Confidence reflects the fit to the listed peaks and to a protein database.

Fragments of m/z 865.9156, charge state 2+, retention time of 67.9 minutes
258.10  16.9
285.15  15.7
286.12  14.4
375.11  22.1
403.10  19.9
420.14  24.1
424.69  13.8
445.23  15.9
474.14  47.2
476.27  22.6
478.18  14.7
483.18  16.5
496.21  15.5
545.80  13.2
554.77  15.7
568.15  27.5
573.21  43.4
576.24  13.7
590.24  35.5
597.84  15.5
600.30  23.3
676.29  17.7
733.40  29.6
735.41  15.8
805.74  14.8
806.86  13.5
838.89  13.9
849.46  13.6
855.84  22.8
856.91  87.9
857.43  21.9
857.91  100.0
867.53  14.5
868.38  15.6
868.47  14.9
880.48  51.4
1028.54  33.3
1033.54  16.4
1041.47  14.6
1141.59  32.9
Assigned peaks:
mz,ion
476.27,y4
733.40,y7 +GTV
880.48,y8 +F
1141.59,y10 +NF
420.14,b3 +QC[Carbamidomethyl]M
590.24,b5 +AV
474.14,b4-NH3
573.21,b5-NH3
856.91,parent-H2O++
Possible peptides:
* QC[Carbamidomethyl]MAVNFFGTVEVTK (confidence 90%)
PTMs: carbamidomethylation on C2; Molecular formula: C76H119N19O23S2; Mass error: -0.1 ppm; Share of listed intensity explained: 38%; Cleavages seen: 5 of 14; From protein: 17-beta-hydroxysteroid dehydrogenase type 2 (HSD17B2, P37059); Location: 187-201; Protein's organism: Homo sapiens; Precursor neutral mass: 1729.817 Da; Residues whose order the peaks leave open: Q1-M3, A4-V5, N6-F7, G9-V11, E12-K15

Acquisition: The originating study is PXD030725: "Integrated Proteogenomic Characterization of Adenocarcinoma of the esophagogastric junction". Species of origin: Homo sapiens. The sample: material: esophagogastric junction tissue. Enzyme: trypsin. Acquired on autoflex.